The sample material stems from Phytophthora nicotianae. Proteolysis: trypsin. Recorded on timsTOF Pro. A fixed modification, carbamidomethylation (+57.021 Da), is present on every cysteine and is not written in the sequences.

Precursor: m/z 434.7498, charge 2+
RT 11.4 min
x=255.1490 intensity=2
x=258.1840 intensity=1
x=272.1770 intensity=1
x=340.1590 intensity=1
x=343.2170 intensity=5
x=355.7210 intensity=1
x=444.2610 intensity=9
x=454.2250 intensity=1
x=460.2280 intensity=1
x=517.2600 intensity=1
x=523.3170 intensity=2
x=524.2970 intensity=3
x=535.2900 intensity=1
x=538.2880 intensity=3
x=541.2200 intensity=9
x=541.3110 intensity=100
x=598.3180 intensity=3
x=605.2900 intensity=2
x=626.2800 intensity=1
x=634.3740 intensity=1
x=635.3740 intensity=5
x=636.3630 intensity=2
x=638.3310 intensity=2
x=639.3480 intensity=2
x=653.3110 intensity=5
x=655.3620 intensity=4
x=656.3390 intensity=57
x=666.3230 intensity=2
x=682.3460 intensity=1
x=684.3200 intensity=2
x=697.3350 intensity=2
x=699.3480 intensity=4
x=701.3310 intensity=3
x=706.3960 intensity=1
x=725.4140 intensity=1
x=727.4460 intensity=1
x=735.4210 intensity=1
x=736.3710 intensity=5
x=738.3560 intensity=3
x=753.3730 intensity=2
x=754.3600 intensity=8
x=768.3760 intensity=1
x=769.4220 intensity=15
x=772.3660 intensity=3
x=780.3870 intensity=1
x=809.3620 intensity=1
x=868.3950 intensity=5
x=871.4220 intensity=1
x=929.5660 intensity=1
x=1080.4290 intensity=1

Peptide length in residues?
The peptide has 8 residues.

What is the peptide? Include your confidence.
VLDPTAPR (confidence 0.99)

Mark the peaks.
255.1490 is y2-NH3, 272.1770 is y2, 444.2610 is y4, 541.3110 is y5, 638.3310 is y6-H2O, 656.3390 is y6, 769.4220 is y7

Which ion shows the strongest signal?
m/z 541.3110 is identified as y5, representing the last 5 residues (PTAPR), charge 1+.

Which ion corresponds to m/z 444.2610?
The peak at m/z 444.2610 is y4: the last 4 residues (TAPR), charge 1+.

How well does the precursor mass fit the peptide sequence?
From the calculated m/z, 434.7480, an error of +4.2 ppm follows.

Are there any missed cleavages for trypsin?
Missed sites: 0.